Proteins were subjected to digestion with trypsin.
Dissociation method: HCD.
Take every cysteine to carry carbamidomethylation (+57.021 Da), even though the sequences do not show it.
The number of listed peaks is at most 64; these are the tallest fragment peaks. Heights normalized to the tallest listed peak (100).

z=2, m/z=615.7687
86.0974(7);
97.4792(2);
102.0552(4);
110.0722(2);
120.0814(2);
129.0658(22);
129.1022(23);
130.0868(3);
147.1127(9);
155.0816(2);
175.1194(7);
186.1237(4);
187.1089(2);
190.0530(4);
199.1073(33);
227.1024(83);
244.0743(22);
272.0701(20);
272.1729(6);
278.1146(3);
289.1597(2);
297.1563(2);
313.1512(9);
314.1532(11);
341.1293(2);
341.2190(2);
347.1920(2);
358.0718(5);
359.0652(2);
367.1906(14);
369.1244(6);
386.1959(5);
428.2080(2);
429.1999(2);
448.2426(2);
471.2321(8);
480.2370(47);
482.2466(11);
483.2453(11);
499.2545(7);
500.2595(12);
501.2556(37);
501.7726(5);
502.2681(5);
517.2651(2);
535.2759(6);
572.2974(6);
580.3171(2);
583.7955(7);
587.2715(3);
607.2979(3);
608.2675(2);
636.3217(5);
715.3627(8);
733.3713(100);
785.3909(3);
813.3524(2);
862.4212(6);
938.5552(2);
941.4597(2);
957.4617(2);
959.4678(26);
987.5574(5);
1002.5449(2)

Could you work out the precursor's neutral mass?
1229.523 Da, obtained as 2 × (m/z − 1.00728).

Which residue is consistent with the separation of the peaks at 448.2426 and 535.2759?
Measured gap 87.0333 versus residue mass 87.0320: a match to serine (S).

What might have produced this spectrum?
[Gln->pyro-Glu]-QCPEPTSTAEK
Reliability: 0.99

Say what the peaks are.
147.1127,y1+
347.1920,y3+
448.2426,y4+
535.2759,y5+
636.3217,y6+
733.3713,y7+
367.1906,y7++
862.4212,y8+
959.4678,y9+
480.2370,y9++
272.0701,b2+
369.1244,b3+
129.1022,y1-H2O+
130.0868,y1-NH3+
517.2651,y5-H2O+
715.3627,y7-H2O+
941.4597,y9-H2O+
471.2321,y9-H2O++
244.0743,a2+
341.1293,a3+
199.1073,internal-PT
227.1024,internal-PE
587.2715,internal-PTSTAE
102.0552,immonium E

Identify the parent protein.
Probable helicase senataxin (SETX, Q7Z333), residues 1276 to 1286.

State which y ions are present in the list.
y1, y3, y4, y5, y6, y7, y8 and y9.

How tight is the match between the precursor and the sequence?
The m/z should be 615.7690 in theory, so the error is -0.5 ppm.